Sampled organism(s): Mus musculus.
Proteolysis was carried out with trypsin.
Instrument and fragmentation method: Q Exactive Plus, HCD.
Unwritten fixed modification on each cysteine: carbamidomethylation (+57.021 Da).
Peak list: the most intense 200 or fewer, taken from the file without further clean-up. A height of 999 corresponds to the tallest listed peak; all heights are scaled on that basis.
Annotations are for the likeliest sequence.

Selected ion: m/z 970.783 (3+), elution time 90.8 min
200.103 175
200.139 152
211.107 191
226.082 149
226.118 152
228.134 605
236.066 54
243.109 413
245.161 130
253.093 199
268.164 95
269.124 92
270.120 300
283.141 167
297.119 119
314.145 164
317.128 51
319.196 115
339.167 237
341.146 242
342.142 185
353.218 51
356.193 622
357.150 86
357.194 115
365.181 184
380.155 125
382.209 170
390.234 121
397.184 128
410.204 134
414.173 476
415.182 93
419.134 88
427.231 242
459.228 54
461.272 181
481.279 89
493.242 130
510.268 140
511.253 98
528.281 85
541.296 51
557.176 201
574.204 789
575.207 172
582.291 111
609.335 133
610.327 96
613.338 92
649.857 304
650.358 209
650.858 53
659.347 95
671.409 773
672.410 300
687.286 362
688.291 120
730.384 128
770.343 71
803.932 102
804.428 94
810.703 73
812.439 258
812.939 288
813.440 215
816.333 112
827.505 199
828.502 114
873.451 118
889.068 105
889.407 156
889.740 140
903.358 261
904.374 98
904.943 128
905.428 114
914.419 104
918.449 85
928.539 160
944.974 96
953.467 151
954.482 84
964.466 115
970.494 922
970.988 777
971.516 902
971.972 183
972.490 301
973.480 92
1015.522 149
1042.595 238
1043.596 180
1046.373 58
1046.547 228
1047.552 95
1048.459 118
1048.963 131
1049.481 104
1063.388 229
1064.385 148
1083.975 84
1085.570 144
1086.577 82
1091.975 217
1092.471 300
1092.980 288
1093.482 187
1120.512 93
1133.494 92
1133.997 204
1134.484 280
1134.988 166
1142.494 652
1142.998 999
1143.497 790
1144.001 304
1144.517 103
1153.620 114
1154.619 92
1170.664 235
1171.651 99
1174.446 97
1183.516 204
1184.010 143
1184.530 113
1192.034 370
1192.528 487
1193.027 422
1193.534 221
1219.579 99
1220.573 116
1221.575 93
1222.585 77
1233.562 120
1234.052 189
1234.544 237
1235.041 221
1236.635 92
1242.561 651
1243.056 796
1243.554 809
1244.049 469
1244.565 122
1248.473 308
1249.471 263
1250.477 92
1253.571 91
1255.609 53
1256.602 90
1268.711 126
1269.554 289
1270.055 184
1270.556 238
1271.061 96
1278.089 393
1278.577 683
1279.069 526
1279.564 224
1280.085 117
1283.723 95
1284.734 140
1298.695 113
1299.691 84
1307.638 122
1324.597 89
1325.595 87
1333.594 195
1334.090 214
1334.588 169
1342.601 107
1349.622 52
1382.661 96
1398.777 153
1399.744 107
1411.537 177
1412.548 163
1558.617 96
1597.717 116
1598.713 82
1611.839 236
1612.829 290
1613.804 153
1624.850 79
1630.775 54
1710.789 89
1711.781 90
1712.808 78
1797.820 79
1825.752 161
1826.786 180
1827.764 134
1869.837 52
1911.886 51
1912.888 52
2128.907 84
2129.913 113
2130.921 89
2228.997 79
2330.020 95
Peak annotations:
y2	270.120
y3	357.150
y4	414.173
y5	574.204
y6	687.286
y7	816.333
y8	903.358
y9	1063.388
y11	1248.473
y12	1411.537
y13	1558.617
y16	1825.752
y18^2+	1048.459
y19^2+	1091.975
y20^2+	1142.494
y21^2+	1192.034
y22^2+	1242.561
y23^2+	1278.089
b2	228.134
b3	356.193
b4	427.231
b5	528.281
b10	1085.570
y2-NH3	253.093
y5-NH3	557.176
y9-NH3	1046.373
y16-H2O^2+	904.374
y20-H2O^2+	1133.494
y20-NH3^2+	1133.997
y21-NH3^2+	1183.516
y22-H2O^2+	1233.562
y23-NH3^2+	1269.554
y24-NH3^2+	1333.594
b2-NH3	211.107
b3-NH3	339.167
b4-NH3	410.204
b5-H2O	510.268
b5-NH3	511.253
b6-H2O	609.335
b6-NH3	610.327
a2	200.139
int. QA	200.103
int. NQ	243.109
int. PGL	268.164
int. NQA	314.145
int. CGSN	419.134
int. TSNR	459.228
b3 isotope	357.194
y5 isotope	575.207
y6 isotope	688.291
y18^2+ isotope	1048.963
y9 isotope	1064.385
b10 isotope	1086.577
y19^2+ isotope	1092.471
y19^2+ 2nd isotope	1092.980
y19^2+ 3rd isotope	1093.482
y20^2+ isotope	1142.998
y20^2+ 2nd isotope	1143.497
y20^2+ 3rd isotope	1144.001
y21-NH3^2+ isotope	1184.010
y21^2+ isotope	1192.528
y21^2+ 2nd isotope	1193.027
y21^2+ 3rd isotope	1193.534
y22^2+ isotope	1243.056
y22^2+ 2nd isotope	1243.554
y22^2+ 3rd isotope	1244.049
y11 isotope	1249.471
y11 2nd isotope	1250.477
y23-NH3^2+ isotope	1270.055
y23-NH3^2+ 2nd isotope	1270.556
y23-NH3^2+ 3rd isotope	1271.061
y24-NH3^2+ isotope	1334.090
y24-NH3^2+ 2nd isotope	1334.588
y12 isotope	1412.548
Best match: LNQATVTSNRPGLFYGQCSEICGSNH, probability 99%
Chemical formula: C121H188N38O42S2; Calculated monoisotopic mass: 2909.3185 Da; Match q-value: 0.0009; Measured neutral mass: 2909.327 Da